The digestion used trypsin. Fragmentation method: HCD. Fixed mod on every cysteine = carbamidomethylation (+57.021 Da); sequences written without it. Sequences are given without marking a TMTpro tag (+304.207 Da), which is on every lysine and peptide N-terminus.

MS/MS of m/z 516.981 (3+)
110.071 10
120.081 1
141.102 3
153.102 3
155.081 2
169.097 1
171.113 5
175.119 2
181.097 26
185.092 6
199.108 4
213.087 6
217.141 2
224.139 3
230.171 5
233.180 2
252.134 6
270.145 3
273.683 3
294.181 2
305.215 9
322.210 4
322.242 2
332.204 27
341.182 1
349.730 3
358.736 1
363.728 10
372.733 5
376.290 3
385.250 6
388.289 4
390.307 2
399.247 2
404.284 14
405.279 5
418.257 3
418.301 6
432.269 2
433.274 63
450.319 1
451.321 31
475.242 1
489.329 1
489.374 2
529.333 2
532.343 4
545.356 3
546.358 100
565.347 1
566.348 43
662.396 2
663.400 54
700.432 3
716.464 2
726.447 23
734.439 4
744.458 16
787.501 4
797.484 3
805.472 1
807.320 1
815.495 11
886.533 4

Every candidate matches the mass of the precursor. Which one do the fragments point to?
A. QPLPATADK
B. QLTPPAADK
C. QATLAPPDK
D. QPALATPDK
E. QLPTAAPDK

The answer is E, QLPTAAPDK. Matched b and y ion counts: 3 for A, 6 for B, 6 for C, 6 for D and 11 for E.

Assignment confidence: 99%
Annotation:
141.102  internal AP-CO
169.097  internal AP
171.113  internal PT-CO
181.097  internal PT-H2O
185.092  internal PD-CO
199.108  internal PT
213.087  internal PD
252.134  internal PTA-H2O
270.145  internal PTA
305.215  intact tag
332.204  y3++
341.182  internal PTAA
405.279  a1
433.274  b1
451.321  y1
529.333  b2-NH3
546.358  b2
566.348  y2
663.400  y3
716.464  a4
726.447  b4-H2O
734.439  y4
744.458  b4
787.501  a5
797.484  b5-H2O
805.472  y5
815.495  b5
886.533  b6